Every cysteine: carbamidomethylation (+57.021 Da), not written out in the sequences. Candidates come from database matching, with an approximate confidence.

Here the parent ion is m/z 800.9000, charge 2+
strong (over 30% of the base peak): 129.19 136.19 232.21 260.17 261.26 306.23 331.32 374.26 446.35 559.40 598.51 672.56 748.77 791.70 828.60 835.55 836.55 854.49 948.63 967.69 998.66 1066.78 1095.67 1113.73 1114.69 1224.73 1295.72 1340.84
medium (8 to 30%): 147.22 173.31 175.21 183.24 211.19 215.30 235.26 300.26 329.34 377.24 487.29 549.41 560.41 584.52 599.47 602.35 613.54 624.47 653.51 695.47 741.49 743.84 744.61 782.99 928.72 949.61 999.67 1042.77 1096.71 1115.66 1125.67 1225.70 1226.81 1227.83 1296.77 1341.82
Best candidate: AAYAEM[Oxidation]LYILDPSK, probability 0.99
Chemical formula: C73H113N15O23S; Calculated monoisotopic mass: 1599.7854 Da; Error: +0.0 ppm
Assigned peaks: y1-H2O at 129.19 | imm Y at 136.19 | y1 at 147.22 | b3 at 306.23 | y3 at 331.32 | b4 at 377.24 | y4 at 446.35 | y5 at 559.40 | y5 iso1 at 560.41 | b6 at 653.51 | y6 at 672.56 | precursor-H2O++ at 791.70 | y7 at 835.55 | y7 iso1 at 836.55 | y8 at 948.63 | y8 iso1 at 949.61 | y9 at 1095.67 | y9 iso1 at 1096.71 | y10 at 1224.73 | y10 iso1 at 1225.70 | y11 at 1295.72 | y11 iso1 at 1296.77

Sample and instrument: The biological material was derived from Arabidopsis thaliana. Recorded for this sample: material: seedlings; time: 10 days old. The proteins had been digested by trypsin. Analysis was carried out on Orbitrap Fusion. Expect fragment mass errors of up to 0.5 m/z.